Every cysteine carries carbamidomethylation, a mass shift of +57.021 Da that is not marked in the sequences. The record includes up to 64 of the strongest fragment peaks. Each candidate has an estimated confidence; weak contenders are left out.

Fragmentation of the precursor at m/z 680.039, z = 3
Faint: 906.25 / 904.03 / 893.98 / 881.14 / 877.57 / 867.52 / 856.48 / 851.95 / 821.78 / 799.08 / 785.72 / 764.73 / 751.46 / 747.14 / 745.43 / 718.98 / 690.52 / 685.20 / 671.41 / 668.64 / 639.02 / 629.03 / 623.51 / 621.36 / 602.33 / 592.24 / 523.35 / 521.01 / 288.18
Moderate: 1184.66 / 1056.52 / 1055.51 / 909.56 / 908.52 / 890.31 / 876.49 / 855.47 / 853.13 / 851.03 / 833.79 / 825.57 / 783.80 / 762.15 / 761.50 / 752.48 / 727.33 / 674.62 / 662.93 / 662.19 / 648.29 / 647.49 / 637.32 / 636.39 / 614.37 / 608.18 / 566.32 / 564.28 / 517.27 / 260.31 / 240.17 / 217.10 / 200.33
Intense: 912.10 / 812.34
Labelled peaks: y2 +LK at 260.31, y7 at 908.52, y8 +F at 1055.51, y9^2 +K at 592.24, y12^2 +PIQ at 761.50, y13^2 +T at 812.34, y14^2 +K at 876.49, b2 +SE at 217.10, b3 +A at 288.18, b5 +KT at 517.27, b6 +P at 614.37, b7 +I at 727.33, b8 +Q at 855.47, b15^2 at 890.31, b15-H2O^2 at 881.14, b8 isotope at 856.48, y7 isotope at 909.56
Sequence: SEAKTPIQKFGWEYLLK
P(correct): 99%
Elemental formula: C97H148N22O26
Calculated monoisotopic mass: 2037.0935 Da
Backbone bonds with an ion: 10 of 16
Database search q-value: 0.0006
Neutral mass: 2037.095 Da

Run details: organism=Caenorhabditis elegans. Sample details: strain: N2; genotype: wild type; material: whole worms; time: young adult; extract: amyloid enrichment (water-recovered, NaCl-precipitated insoluble fraction). Protease: trypsin. Spectra from Orbitrap Fusion Lumos, fragmentation method HCD. Fragment masses are of low resolution, good to about 0.5 m/z.